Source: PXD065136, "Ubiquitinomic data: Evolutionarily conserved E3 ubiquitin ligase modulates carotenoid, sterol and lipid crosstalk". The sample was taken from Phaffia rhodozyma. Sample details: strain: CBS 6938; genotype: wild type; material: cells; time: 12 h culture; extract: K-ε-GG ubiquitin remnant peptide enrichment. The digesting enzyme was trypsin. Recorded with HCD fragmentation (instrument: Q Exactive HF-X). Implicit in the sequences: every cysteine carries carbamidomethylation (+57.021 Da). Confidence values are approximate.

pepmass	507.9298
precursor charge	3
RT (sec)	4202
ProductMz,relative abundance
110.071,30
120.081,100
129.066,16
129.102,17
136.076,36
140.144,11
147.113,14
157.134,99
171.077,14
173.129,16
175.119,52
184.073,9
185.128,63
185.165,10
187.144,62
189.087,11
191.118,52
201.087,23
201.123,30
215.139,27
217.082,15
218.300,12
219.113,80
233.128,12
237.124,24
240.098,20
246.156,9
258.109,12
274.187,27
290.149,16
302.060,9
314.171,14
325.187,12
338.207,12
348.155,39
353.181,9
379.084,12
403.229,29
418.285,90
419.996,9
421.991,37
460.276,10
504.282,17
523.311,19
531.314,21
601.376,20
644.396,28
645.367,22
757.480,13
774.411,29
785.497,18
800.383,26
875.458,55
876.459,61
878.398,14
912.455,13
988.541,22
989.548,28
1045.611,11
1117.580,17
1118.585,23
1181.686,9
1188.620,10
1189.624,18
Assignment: TDMEPYALK[+114.0429]LAR
Reliability: 0.90
Could also be: none
Chemical formula: C66H108N18O21S | Calculated mass: 1520.7657 Da | Mass error: +1.2 ppm | Explained intensity: 11% | Bond coverage: 6 of 11 | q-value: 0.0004 | Taxon: Phaffia rhodozyma | Neutral mass: 1520.768 Da | Order not shown by the fragments: T1-D2, M3-E4, P5-Y6, A7-L8, K9-L10
Annotated peaks: immonium Y 136.076; y1 175.119; a2 189.087; b2 217.082; y2 246.156; y8²⁺ 523.311; y4 601.376; y6 785.497; y8 1045.611